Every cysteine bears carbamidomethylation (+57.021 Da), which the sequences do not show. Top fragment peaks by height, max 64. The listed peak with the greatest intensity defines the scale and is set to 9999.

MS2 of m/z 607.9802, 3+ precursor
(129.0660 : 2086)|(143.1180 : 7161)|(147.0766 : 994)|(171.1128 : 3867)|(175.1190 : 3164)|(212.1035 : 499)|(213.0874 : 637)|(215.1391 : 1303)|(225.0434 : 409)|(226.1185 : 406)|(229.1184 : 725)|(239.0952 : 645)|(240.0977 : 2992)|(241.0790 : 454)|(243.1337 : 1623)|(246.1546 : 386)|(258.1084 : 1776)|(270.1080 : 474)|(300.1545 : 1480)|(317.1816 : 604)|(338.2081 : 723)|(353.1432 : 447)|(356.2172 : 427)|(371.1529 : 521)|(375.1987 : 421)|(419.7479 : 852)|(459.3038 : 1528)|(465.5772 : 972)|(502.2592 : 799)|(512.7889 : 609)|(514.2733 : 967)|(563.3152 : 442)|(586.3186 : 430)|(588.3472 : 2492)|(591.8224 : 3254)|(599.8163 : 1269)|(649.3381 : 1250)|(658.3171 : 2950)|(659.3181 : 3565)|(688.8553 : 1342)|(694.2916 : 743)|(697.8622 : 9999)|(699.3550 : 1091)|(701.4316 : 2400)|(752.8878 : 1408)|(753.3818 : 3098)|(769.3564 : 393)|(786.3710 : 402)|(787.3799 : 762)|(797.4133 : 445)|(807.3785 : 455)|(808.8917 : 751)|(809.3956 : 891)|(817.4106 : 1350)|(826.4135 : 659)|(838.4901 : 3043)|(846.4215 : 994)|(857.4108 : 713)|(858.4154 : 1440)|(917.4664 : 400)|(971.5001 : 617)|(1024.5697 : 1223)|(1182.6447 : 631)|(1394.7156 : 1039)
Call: AVEQPDGTWHIEGVKR - 99%
Modifications: none; Molecular formula: C80H124N24O25; Mass error: +1.0 ppm; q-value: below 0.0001; Protein: Broad-specificity linear acyl-CoA dehydrogenase FadE5 (FRAAL0066, Q0RUJ1)
Annotated peaks: 697.8622 y12^2+, 143.1180 a2, 171.1128 b2, 591.8224 y10^2+, 175.1190 y1, 753.3818 y13-17^2+, 838.4901 y7, 240.0977 int. EQ-18, 588.3472 y5, 701.4316 y6, 258.1084 int. EQ, 459.3038 y4, 300.1545 b3, 752.8878 y13-18^2+, 817.4106 y14-18^2+, 688.8553 y12-18^2+, 649.3381 y11^2+, 1024.5697 y8, 1394.7156 y12, 419.7479 y7^2+, 694.2916 int. PDGTWH, 229.1184 int. VE, 826.4135 y14^2+, 213.0874 int. PD, 1182.6447 y10, 512.7889 y8^2+, 270.1080 int. PDG, 563.3152 y9^2+, 226.1185 int. QP
Probable co-eluting peptide: ELLAQPADEAR, charge 2, m/z 606.81; its peaks: 243.1337 b2, 246.1546 y2, 356.2172 b3, 375.1987 y3, 658.3171 y6, 786.3710 y7, 857.4108 y8

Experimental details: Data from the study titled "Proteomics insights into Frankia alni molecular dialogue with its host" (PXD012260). The biological source of the sample is Frankia alni ACN14a. Recorded for this sample: strain: ACN14a. The peptides come from proteins digested with trypsin. The data come from Q Exactive.